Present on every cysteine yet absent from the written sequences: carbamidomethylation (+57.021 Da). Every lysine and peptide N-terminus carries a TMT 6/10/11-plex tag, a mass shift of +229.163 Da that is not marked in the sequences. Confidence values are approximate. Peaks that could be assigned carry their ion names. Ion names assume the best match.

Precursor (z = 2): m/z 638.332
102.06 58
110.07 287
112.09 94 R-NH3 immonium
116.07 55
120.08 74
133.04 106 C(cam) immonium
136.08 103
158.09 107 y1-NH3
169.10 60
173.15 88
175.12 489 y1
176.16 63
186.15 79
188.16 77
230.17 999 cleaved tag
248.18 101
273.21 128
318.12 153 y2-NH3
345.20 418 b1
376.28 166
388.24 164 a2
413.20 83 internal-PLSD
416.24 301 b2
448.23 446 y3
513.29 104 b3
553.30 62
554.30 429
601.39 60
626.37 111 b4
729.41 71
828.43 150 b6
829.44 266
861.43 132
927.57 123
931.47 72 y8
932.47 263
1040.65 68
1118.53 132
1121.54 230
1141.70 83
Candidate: DAPLSDLCR
Confidence: confident, 99%
Other candidates: none close
PTMs: only the fixed ones
Formula: C50[13C]4H91N14[15N]O18S
From protein: Terminal nucleotidyltransferase 4B (TENT4B, Q8NDF8)
Neutral mass: 1274.649 Da
Stretches of unproven order: S5-D6, L7-C8

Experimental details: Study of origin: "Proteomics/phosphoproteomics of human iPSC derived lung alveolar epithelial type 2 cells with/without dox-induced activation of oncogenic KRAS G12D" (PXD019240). The sample was sourced from Homo sapiens. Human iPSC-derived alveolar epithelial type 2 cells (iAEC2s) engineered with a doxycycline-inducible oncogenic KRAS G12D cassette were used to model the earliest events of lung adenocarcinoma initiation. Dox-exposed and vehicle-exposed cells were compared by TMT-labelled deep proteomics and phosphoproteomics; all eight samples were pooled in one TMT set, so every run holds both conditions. Recorded for this sample: strain: iPSC line with NKX2-1 GFP and SFTPC tdTomato reporters; material: iPSC-derived alveolar epithelial type 2 cells; genotype: doxycycline-inducible KRAS G12D in AAVS1; extract: whole proteome; tmt mix: doxycycline vs vehicle. The protease used was trypsin. Instrument = Q Exactive HF-X. Processing: isotope clusters collapsed and converted to charge 1; other peaks left as measured.